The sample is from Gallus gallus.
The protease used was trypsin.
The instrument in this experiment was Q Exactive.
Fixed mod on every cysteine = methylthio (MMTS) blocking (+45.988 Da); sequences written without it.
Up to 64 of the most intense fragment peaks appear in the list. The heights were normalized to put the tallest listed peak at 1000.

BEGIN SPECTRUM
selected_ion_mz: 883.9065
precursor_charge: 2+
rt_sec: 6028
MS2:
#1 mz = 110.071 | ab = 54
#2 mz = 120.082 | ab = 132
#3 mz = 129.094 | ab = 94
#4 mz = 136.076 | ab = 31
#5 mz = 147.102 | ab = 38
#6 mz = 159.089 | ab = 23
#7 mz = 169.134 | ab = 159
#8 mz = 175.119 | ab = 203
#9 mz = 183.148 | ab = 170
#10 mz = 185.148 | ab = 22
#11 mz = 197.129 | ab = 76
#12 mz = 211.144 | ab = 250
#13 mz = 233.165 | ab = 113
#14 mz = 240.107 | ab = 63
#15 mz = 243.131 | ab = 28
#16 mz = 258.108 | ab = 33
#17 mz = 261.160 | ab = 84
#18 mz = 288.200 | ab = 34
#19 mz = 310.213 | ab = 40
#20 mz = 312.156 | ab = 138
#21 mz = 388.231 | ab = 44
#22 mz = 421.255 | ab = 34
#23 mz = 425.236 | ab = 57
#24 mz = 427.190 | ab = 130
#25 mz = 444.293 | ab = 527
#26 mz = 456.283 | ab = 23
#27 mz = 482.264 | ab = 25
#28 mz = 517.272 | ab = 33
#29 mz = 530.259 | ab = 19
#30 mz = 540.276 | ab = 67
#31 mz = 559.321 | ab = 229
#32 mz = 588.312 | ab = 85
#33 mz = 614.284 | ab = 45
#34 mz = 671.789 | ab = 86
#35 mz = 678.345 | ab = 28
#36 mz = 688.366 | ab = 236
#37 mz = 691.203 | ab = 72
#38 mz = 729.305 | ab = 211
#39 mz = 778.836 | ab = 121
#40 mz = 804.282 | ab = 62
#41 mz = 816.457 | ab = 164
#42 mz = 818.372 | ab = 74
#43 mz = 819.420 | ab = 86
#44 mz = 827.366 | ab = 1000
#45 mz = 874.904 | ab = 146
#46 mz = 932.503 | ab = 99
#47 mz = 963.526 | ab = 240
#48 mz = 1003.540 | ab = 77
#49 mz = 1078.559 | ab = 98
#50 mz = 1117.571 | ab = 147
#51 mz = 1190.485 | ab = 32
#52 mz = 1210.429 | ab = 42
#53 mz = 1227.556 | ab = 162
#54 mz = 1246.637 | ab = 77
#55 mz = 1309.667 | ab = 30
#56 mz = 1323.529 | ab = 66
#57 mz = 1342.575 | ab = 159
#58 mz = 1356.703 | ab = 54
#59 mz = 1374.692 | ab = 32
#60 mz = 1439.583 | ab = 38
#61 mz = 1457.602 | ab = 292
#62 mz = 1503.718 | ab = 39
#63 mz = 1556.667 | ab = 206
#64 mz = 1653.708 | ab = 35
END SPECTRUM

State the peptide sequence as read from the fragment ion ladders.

The precursor sits at m/z 883.9065 with charge 2+, so the neutral mass is 1765.798 Da.

From a start of water plus a proton (19.018), the y ions read from the C-terminal end:
y1 175.119: +156.101 = R
y2 288.200: +113.081 = L/I
y 444.293: +156.093 = possibly R, or G + V
y 559.321: +115.028 = a gap consistent with D
y 688.366: +129.045 = E
y 816.457: +128.091 = K
y 963.526: +147.069 = F
y 1078.559: +115.033 = D
y 1227.556: +148.997 = C(+45.99)
y 1342.575: +115.019 = D
y 1457.602: +115.027 = D
y 1556.667: +99.065 = V
y 1653.708: +97.041 = P
Subtract the last y ion from the whole peptide (MH+): 113.10 = L/I

b ions: N-terminus first, starting mass one proton (1.007):
b2 211.144: +210.137 = possibly L/I + P
b3 310.213: +99.069 = V
b4 425.236: +115.023 = D
b5 540.276: +115.040 = D
b7 804.282: +264.006 = possibly C(+45.99) + D
b 1323.529: +519.247 = a gap, left open

From these steps alone: LPVDDCDFKE<gap 115.028><gap 156.093>LR. L stands for leucine or isoleucine, which have the same mass.

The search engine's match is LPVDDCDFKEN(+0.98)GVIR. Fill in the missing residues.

115.028 Da is N(+0.98), whose residues add up to 115.027.
156.093 Da is GV, whose residues add up to 156.090.
Peptide mass: 1765.802 Da (calculated).

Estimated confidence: confident
Labelled peaks:
Imm-F	120.08
internal PV-CO	169.13
y1	175.12
a2	183.15
internal PV	197.13
b2	211.14
y2	288.20
b3	310.21
internal PVD	312.16
b4	425.24
y4	444.29
y8^2+	482.26
b5	540.28
y5	559.32
y10^2+	614.28
y11^2+	671.79
y6	688.37
internal PVDDCD	691.20
y12^2+	729.31
y13^2+	778.84
b7	804.28
y7	816.46
y14-H2O^2+	818.37
y14^2+	827.37
parent-H2O^2+	874.90
y8	963.53
y9	1078.56
b10-H2O	1190.49
y10	1227.56
b11	1323.53
y11	1342.58
y12-H2O	1439.58
y12	1457.60
y13	1556.67
y14	1653.71